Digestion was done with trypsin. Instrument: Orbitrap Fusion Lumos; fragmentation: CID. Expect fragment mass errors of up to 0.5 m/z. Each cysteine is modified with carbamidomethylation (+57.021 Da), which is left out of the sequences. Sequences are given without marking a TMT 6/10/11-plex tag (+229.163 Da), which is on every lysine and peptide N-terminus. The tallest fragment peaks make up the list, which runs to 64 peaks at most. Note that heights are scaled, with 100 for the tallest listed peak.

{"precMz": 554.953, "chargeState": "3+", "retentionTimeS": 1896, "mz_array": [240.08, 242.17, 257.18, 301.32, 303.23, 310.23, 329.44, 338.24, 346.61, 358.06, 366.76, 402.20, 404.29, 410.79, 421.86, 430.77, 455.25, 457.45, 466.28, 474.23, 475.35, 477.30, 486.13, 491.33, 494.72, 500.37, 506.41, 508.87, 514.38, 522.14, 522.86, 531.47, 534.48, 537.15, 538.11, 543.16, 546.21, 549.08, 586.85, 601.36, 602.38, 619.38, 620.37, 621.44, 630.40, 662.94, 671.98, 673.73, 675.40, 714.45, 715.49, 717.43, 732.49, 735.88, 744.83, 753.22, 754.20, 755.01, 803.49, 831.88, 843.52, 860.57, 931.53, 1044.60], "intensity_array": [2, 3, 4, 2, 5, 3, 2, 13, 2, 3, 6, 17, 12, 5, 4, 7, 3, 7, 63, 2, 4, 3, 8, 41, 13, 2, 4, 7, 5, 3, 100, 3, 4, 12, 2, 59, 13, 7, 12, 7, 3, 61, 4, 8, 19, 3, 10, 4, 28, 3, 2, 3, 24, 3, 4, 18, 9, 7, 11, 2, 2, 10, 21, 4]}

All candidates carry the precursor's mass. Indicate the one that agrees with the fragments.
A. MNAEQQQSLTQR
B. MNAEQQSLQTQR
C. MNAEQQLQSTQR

Option C: MNAEQQLQSTQR.

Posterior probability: 99%
Ions assigned:
303.23	y2
310.23	y5(2+)
338.24	b4(2+)
366.76	y6(2+)
404.29	y3
430.77	y7(2+)
466.28	b6(2+)
475.35	b2
491.33	y4
494.72	y8(2+)
522.86	b7(2+)
586.85	b8(2+)
601.36	y5-18
619.38	y5
620.37	y5+i
621.44	b9-18(2+)
630.40	b9(2+)
671.98	b10-18(2+)
675.40	b4
714.45	y6-18
732.49	y6
803.49	b5
860.57	y7
931.53	b6
1044.60	b7